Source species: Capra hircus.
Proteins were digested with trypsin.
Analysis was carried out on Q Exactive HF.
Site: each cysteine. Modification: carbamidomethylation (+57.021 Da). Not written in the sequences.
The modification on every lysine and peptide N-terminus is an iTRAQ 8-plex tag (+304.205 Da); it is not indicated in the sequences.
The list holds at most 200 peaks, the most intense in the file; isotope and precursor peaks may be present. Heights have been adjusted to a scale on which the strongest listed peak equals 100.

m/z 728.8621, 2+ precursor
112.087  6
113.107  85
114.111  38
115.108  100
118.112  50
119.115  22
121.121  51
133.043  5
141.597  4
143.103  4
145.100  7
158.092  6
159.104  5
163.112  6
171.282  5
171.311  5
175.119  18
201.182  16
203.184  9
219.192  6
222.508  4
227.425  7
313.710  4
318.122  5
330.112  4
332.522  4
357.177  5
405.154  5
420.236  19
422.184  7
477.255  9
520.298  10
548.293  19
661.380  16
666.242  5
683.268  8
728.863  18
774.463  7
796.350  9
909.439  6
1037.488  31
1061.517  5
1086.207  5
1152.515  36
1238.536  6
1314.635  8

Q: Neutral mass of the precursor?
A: 1455.710 Da [(m/z − 1.00728) × 2].

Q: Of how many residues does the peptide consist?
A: It contains 10 residues.

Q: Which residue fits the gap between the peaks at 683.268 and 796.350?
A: The step is 113.082; leucine or isoleucine (L/I) has residue mass 113.084 and matches it.

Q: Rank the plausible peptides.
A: DGALICTSCR
Estimated confidence: 99%
Not ruled out: -

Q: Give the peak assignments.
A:
112.087: imm(R-NH3)
113.107: reporter ion
114.111: reporter ion
115.108: reporter ion
118.112: reporter ion
119.115: reporter ion
121.121: reporter ion
133.043: imm(C(cam))
158.092: y1-NH3
175.119: y1
318.122: y2-NH3
405.154: y3-NH3
420.236: b1
422.184: y3
477.255: b2
520.298: a3
548.293: b3
661.380: b4
666.242: y5-NH3
683.268: y5
728.863: precursor(2+)
774.463: b5
796.350: y6
909.439: y7
1037.488: y9

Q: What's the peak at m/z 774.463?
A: m/z 774.463 is assigned as b5, that is, the first 5 residues (DGALI), charge 1+.